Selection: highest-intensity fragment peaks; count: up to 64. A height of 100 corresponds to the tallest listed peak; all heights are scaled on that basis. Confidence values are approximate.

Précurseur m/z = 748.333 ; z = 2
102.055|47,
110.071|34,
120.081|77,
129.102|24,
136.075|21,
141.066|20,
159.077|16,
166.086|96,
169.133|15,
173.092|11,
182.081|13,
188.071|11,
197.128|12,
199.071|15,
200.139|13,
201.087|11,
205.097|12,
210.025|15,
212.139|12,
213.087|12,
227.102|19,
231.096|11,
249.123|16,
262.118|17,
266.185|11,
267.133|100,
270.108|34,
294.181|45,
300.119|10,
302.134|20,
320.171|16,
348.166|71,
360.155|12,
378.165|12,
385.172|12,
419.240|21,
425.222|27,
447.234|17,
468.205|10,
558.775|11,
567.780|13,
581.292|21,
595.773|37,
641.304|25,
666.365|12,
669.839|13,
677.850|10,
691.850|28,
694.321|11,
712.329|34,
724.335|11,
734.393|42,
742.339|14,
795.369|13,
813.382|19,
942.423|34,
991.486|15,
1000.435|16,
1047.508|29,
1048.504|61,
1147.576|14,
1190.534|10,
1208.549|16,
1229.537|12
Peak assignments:
y1: 166.086
y2: 267.133
y11: 1208.549
b2: 159.077
b4: 385.172
b6: 581.292
b7: 712.329
b12: 1229.537
y2-H2O: 249.123
y3-H2O: 378.165
y11-H2O: 1190.534
b2-H2O: 141.066
b3-H2O: 270.108
b7-H2O: 694.321
internal-PPV: 294.181
internal-ETA: 302.134
internal-PPVM: 425.222
imm(E): 102.055
imm(F): 120.081
Peptide call: ASEPPVMSETAETF - near certain, 99%
Mods: none
Theoretical neutral mass: 1494.6548 Da
Intensity explained: 42%
Bond coverage: 7 of 13
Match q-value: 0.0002
Taxon: Homo sapiens
Order not fixed by the main ion series: A1-S2, P5-V6, S8-E12

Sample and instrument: The material is from Homo sapiens. Conditions of this sample: material: prefrontal cortex, sarkosyl-insoluble filament extract; clinical group: FTLD-TDP type C; extract: sarkosyl-insoluble, chymotrypsin digest; fraction: 1. Digestion of the proteins employed chymotrypsin. Fragmentation: HCD; instrument: Q Exactive Plus.